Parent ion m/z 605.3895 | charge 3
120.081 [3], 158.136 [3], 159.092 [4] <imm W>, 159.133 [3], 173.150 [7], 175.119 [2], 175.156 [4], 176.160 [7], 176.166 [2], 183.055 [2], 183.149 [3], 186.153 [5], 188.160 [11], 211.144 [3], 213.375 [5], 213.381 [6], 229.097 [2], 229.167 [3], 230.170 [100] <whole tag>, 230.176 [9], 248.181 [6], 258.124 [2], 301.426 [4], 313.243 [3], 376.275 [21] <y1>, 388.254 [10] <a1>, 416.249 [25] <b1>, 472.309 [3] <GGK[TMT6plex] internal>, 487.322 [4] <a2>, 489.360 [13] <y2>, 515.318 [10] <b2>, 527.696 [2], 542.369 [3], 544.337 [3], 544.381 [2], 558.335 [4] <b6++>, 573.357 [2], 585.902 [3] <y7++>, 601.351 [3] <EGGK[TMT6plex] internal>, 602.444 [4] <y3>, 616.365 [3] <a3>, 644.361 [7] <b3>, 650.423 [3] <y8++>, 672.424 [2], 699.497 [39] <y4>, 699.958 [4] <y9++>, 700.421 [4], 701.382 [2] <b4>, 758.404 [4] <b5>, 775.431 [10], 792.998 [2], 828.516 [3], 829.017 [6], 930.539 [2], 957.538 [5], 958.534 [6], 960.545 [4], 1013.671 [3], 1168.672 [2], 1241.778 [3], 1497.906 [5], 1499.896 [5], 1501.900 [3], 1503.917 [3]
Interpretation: [TMT6plex]-WVEGGK[TMT6plex]PLLK[TMT6plex] (confidence 99%)
PTMs: a TMT 6/10/11-plex tag on the N-terminus, a TMT 6/10/11-plex tag on K6 and a TMT 6/10/11-plex tag on K10
Elemental formula: C78[13C]12H147N16[15N]3O19
Monoisotopic mass: 1813.1434 Da
Intensity explained: 60%
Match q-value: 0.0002
Protein match: Dedicator of cytokinesis protein 9 (Dock9, Q8BIK4)
Species: Mus musculus
Measured neutral mass: 1813.147 Da

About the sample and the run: Sampled organism(s): Mus musculus. Sample conditions: run type: fraction series; material: hippocampus; time: 12 months of age; extract: RIPA-insoluble fraction (8 M urea, 2% SDS); tmt mix: wild type and N40K transgenic; fraction: 33. The digest was prepared with trypsin. Fragment spectra were generated by HCD and measured on Q Exactive HF.